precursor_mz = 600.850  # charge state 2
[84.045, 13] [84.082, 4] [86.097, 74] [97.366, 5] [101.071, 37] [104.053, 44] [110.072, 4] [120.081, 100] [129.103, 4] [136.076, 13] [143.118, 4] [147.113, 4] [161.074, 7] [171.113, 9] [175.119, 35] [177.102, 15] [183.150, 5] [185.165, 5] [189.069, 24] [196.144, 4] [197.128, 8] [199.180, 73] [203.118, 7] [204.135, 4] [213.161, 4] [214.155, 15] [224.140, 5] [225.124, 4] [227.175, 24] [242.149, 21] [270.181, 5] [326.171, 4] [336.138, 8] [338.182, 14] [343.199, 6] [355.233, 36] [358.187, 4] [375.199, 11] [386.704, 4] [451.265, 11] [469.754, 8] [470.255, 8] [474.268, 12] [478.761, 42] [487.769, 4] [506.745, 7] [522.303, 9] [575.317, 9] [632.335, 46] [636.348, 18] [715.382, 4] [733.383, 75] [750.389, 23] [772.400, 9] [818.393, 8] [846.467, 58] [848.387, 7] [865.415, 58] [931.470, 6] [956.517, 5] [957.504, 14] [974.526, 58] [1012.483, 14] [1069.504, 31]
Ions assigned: y1 at 175.119, y3 at 375.199, y4 at 474.268, y5 at 575.317, y6 at 632.335, y7 at 733.383, y8 at 846.467, y9 at 974.526, y9++ at 487.769, b2 at 227.175, b3 at 355.233, y7-H2O++ at 358.187, y9-H2O at 956.517, y9-NH3 at 957.504, y9-H2O++ at 478.761, a2 at 199.180, VA-CO internal at 143.118, VA internal at 171.113, IQ-CO internal at 214.155, IQ internal at 242.149, QLT internal at 343.199, immonium E-H2O at 84.045, immonium L/I at 86.097, immonium Q at 101.071
Best hit: LIQLTGTVAER [confident]
PTMs: none
Theoretical neutral mass: 1199.6874 Da
Bonds covered: 8 of 10
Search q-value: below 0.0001
Source protein: Elongation factor 4 (lepA, A1BAD7)
Protein positions: 42-52
Order taken from the database: A9-E10
Further peaks fit a co-eluting peptide: MGFDNNALYR/2 at m/z 600.78, with b2 at 189.069, b3 at 336.138, y2 at 338.182, y3 at 451.265, y4 at 522.303, y5 at 636.348, y6 at 750.389, y7 at 865.415, y8 at 1012.483, y9 at 1069.504

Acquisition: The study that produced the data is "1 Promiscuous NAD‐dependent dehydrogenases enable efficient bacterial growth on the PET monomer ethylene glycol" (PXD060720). The sample analysed here came from Paracoccus denitrificans SD1. Conditions of this sample: material: cells. The sample was digested using trypsin. Peptides were fragmented with HCD and the spectra were recorded on Orbitrap Exploris 480.